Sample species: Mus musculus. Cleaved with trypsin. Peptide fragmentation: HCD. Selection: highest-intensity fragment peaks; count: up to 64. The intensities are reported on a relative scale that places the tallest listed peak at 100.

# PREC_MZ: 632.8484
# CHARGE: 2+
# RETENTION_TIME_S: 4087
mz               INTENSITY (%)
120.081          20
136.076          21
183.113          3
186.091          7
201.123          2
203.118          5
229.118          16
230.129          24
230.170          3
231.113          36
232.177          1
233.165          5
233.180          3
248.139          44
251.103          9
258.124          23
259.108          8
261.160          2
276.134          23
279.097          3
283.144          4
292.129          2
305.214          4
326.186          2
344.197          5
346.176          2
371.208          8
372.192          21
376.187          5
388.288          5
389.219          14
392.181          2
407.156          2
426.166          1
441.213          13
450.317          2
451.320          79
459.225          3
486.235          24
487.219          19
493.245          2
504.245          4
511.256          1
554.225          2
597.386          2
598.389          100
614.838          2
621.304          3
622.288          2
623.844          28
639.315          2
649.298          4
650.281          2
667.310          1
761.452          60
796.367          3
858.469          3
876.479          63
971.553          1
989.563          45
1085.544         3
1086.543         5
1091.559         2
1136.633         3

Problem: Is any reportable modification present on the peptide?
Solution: Yes. To report: a TMTpro tag on K7.

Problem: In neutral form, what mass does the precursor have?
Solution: First m/z − 1.00728, then × 2: 1263.682 Da.

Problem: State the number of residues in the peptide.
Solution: It has 7 residues.

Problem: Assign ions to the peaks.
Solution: 598.39 is y2, 451.32 is y1, 876.48 is y4, 761.45 is y3, 989.56 is y5, 248.14 is a2, 623.84 is p-H2O++, 486.24 is b4-H2O, 258.12 is b2-H2O, 276.13 is b2, 372.19 is b3-NH3, 136.08 is immonium Y, 120.08 is immonium F, 487.22 is b4-NH3, 229.12 is internal LD, 389.22 is b3, 251.10 is internal DY-CO, 371.21 is b3-H2O, 259.11 is b2-NH3, 376.19 is internal FLD, 233.17 is internal FL-CO, 305.21 is tag ion, 504.25 is b4, 649.30 is b5-H2O, 1136.63 is y6, 279.10 is internal DY, 858.47 is y4-H2O, 796.37 is b6-H2O, 392.18 is internal LDY, 201.12 is internal LD-CO, 261.16 is internal FL, 639.32 is a5, 650.28 is b5-NH3, 667.31 is b5, 971.55 is y5-H2O, 426.17 is internal DYF

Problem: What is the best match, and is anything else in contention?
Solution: QFLDYFK(+304.21), secure

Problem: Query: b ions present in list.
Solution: b2, b3, b4 and b5.